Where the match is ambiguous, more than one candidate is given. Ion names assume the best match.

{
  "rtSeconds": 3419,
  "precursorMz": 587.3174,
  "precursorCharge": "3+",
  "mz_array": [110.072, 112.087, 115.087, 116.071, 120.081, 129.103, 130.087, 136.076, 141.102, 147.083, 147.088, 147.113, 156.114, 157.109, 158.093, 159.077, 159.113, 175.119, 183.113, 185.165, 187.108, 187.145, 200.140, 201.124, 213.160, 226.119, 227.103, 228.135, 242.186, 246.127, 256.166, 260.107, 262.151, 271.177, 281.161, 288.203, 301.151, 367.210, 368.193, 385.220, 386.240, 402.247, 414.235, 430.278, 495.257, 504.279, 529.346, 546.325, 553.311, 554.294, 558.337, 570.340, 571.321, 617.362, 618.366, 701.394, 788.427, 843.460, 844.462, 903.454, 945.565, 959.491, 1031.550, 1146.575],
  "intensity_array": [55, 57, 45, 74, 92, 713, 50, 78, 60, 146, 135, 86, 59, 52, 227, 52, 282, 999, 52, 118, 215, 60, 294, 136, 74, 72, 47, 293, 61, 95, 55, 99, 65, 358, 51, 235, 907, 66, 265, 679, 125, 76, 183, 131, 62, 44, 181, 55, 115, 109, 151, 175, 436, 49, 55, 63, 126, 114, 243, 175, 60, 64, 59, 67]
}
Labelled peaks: 175.12: y1+ +R; 288.20: y2+ +L; 430.28: y4+ +AA; 529.35: y5+ +V; 701.39: y7+ +GD; 788.43: y8+ +S; 903.45: y9+ +D; 1031.55: y10+ +K; 1146.58: y11+ +D; 242.19: b2+ +IK; 157.11: y1-H2O+; 158.09: y1-NH3+; 271.18: y2-NH3+; 256.17: internal-AAL; 112.09: imm R-NH3
Matches:
1. IKVC(+57.02)IDKDSGDVAALR: 0.98
Theoretical neutral mass: 1758.9298 Da; Matched intensity: 27%; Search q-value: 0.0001; Protein's organism: Mus musculus; Order not fixed by the main ion series: I1-K2, V3-I5, G10-D11

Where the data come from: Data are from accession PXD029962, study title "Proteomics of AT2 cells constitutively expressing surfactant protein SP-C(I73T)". Sample organism: Mus musculus. Sample conditions: strain: C57BL/6J; material: isolated lung alveolar type 2 cells; genotype: Sftpc I73T knock-in with Emc3 deletion in AT2 cells (I73T/CreERT;Emc3 flox/flox). The proteins underwent trypsin digestion. Precursors were fragmented using HCD; instrument: Q Exactive HF.